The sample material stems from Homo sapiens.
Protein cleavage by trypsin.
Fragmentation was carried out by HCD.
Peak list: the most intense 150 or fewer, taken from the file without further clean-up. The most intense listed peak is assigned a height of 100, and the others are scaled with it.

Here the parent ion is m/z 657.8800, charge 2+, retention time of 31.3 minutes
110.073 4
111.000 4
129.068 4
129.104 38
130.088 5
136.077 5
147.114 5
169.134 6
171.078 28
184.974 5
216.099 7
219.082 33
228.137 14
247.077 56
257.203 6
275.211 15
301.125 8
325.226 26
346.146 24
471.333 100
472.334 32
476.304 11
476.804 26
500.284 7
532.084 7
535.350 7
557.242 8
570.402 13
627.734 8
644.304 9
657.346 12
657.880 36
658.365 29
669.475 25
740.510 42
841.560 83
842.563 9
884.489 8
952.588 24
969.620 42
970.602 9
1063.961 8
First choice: N(deam)MVQTAVVPVKK [99%]
Bonds covered: 9 of 11
Species: Homo sapiens
Matched peaks:
  129.104 y1-H2O
  130.088 y1-NH3
  147.114 y1
  219.082 a2
  228.137 VQ internal
  247.077 b2
  275.211 y2
  325.226 PVK internal
  346.146 b3
  471.333 y4
  472.334 y4 13C
  476.304 y9-H2O(2+)
  476.804 y9-NH3(2+)
  557.242 b5-H2O
  570.402 y5
  657.880 prec(2+)
  669.475 y6
  740.510 y7
  841.560 y8
  842.563 y8 13C
  952.588 y9-NH3
  969.620 y9